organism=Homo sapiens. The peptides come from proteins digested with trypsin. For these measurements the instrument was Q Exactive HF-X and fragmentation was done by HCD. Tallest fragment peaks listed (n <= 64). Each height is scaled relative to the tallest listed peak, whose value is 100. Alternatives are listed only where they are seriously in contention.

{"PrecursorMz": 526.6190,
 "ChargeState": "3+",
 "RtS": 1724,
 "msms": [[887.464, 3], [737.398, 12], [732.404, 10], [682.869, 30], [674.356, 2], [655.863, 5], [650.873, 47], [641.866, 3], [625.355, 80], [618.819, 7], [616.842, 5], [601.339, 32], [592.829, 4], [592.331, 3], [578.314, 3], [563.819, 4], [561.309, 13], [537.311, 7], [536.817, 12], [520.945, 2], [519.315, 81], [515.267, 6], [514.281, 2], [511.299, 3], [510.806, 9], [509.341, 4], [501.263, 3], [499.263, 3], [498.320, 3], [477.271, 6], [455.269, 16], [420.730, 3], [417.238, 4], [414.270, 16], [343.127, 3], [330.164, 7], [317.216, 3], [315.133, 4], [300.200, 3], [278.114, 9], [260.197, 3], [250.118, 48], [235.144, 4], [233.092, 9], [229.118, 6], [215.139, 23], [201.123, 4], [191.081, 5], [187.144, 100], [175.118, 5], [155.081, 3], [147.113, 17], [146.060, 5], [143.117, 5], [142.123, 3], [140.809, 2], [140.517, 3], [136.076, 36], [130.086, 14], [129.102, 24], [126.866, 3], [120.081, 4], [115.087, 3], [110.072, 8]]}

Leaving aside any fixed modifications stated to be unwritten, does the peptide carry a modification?
No.

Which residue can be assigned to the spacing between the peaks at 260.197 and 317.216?
For a gap of 57.019, the match is glycine (G), with residue mass 57.021.

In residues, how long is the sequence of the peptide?
13 residues in total.

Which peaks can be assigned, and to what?
m/z 250.118: a2
m/z 650.873: y11²⁺
m/z 136.076: Y immonium
m/z 601.339: y10²⁺
m/z 129.102: y1-H2O
m/z 147.113: y1
m/z 414.270: y4
m/z 130.086: y1-NH3
m/z 536.817: y9²⁺
m/z 732.404: y12²⁺
m/z 278.114: b2
m/z 592.829: y10-NH3²⁺
m/z 641.866: y11-H2O²⁺
m/z 501.263: b8²⁺
m/z 592.331: y10-H2O²⁺
m/z 499.263: internal-VENR
m/z 260.197: y2
m/z 317.216: y3
m/z 520.945: precursor-NH3³⁺

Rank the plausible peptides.
NYVENRPKYPGIK
Probability: 0.99

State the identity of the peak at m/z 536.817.
m/z 536.817 is assigned as y9²⁺, that is, the last 9 residues (NRPKYPGIK), charge 2+.